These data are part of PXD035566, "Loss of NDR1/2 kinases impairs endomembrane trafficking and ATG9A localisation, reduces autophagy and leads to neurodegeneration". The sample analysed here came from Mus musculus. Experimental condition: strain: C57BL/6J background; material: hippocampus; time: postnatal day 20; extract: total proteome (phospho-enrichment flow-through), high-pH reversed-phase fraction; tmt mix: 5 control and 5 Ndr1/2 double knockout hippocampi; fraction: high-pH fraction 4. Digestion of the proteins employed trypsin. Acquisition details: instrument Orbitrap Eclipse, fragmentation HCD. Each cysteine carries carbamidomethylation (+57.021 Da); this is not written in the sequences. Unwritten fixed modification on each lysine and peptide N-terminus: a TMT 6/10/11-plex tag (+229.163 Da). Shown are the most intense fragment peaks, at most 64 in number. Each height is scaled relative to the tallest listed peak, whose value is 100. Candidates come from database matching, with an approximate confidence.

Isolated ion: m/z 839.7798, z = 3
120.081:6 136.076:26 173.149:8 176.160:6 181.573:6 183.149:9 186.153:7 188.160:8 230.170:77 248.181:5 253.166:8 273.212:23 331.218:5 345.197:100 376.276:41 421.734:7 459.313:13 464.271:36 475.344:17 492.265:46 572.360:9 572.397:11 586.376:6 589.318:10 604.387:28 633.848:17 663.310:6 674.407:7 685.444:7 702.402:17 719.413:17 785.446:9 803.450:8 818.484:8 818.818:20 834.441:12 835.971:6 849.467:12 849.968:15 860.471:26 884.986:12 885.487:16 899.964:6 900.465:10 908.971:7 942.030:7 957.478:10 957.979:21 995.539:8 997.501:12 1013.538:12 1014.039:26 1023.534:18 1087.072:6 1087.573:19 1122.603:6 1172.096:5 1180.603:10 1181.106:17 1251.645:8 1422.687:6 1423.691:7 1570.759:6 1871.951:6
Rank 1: DFPLTGYVELRYDDEVK
Assignment confidence: firm, 99%
Elemental formula: C110[13C]8H179N23[15N]2O35; Precursor error: -1.1 ppm; Explained intensity: 67%; Precursor neutral mass: 2516.318 Da; Residues the ladder does not order: L10-R11
Fragment assignments:
- immonium F, 120.081
- immonium Y, 136.076
- whole tag, 230.170
- b(1), 345.197
- y(1), 376.276
- a(2), 464.271
- y(2), 475.344
- b(2), 492.265
- y(3)-18, 586.376
- b(3), 589.318
- y(3), 604.387
- y(8)(2+), 633.848
- a(4), 674.407
- b(4), 702.402
- y(4), 719.413
- b(5)-18, 785.446
- b(5), 803.450
- y(5), 834.441
- b(6), 860.471
- b(13)(2+), 899.964
- b(13)(2+) 13C, 900.465
- b(14)(2+), 957.478
- b(14)(2+) 13C, 957.979
- a(7), 995.539
- y(6), 997.501
- y(15)(2+), 1013.538
- y(15)(2+) 13C, 1014.039
- b(7), 1023.534
- y(16)(2+), 1087.072
- b(8), 1122.603
- b(9), 1251.645